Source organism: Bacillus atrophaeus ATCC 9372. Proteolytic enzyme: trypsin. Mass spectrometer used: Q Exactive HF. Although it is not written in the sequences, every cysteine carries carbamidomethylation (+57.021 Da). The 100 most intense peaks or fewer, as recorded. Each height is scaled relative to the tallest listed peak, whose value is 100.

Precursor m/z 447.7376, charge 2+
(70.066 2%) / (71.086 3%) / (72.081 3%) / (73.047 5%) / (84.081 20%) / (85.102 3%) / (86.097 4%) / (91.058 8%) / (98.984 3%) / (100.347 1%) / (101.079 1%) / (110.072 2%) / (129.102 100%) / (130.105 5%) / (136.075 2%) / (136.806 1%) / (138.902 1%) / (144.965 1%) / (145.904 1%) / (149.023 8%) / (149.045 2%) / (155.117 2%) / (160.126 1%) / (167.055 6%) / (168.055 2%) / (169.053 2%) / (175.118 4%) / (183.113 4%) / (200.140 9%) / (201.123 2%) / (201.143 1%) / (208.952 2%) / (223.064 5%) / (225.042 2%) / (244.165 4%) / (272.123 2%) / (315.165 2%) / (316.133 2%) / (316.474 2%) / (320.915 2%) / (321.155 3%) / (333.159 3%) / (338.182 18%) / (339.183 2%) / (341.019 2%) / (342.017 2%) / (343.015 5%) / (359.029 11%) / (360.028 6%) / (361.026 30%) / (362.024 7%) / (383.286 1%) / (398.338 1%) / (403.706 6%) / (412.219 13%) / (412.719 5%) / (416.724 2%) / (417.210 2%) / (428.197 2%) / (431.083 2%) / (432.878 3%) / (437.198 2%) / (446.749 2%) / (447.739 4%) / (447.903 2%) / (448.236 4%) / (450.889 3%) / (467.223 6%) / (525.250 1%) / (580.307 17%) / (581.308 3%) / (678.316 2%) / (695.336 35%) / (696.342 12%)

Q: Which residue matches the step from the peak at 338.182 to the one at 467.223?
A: Spacing 129.041 -> glutamate (E), residue mass 129.043.

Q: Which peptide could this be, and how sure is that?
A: AKDLEYR (almost certain, 99%)

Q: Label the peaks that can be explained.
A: [(175.118, "y1 +R"), (338.182, "y2 +Y"), (467.223, "y3 +E"), (580.307, "y4 +L"), (695.336, "y5 +D"), (412.219, "y6^2 +K"), (200.140, "b2 +AK"), (315.165, "b3 +D"), (321.155, "y2-NH3"), (678.316, "y5-NH3"), (403.706, "y6-NH3^2"), (183.113, "b2-NH3"), (447.739, "precursor^2"), (84.081, "imm. K-NH3"), (86.097, "imm. L/I"), (136.075, "imm. Y"), (201.143, "b2 iso1"), (339.183, "y2 iso1"), (412.719, "y6^2 iso1"), (581.308, "y4 iso1"), (696.342, "y5 iso1")]

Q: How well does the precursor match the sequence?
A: Error 0.0 ppm vs. calculated m/z 447.7376.

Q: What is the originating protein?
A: Acyl-coenzyme A synthetase (BATR1942_12515, A0ABM5LZX6), residues 103 to 109.